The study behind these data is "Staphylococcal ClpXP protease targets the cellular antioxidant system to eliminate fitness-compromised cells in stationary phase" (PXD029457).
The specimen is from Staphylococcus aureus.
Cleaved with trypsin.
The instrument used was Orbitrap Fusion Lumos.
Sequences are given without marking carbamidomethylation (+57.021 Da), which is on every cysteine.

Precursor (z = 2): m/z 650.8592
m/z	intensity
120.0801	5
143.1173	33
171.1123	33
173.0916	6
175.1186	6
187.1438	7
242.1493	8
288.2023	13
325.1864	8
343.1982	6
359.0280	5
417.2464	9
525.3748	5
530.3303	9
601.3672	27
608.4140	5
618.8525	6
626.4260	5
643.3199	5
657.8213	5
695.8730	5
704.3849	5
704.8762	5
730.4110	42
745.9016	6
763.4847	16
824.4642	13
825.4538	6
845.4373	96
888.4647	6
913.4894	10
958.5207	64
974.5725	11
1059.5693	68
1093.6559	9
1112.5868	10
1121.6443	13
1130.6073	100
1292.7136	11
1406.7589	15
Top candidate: AVATLDEAIELR
Assignment confidence: firm, 99%
Elemental formula: C56H97N15O20; Calculated mass: 1299.7034 Da; Precursor error: +0.3 ppm; Backbone bonds with an ion: 10 of 11; From protein: Alanine racemase 1 (alr1, P63479); Protein's organism: Staphylococcus aureus; Measured neutral mass: 1299.704 Da; Peptide ends: one end was not made by the enzyme; Order not shown by the fragments: A1-V2
Peak assignments: 143.1173 = a2, 171.1123 = b2, 173.0916 = internal AT, 175.1186 = y1, 242.1493 = b3, 288.2023 = y2, 325.1864 = b4-H2O, 343.1982 = b4, 417.2464 = y3, 530.3303 = y4, 601.3672 = y5, 730.4110 = y6, 845.4373 = y7, 958.5207 = y8, 1059.5693 = y9, 1112.5868 = y10-H2O, 1130.6073 = y10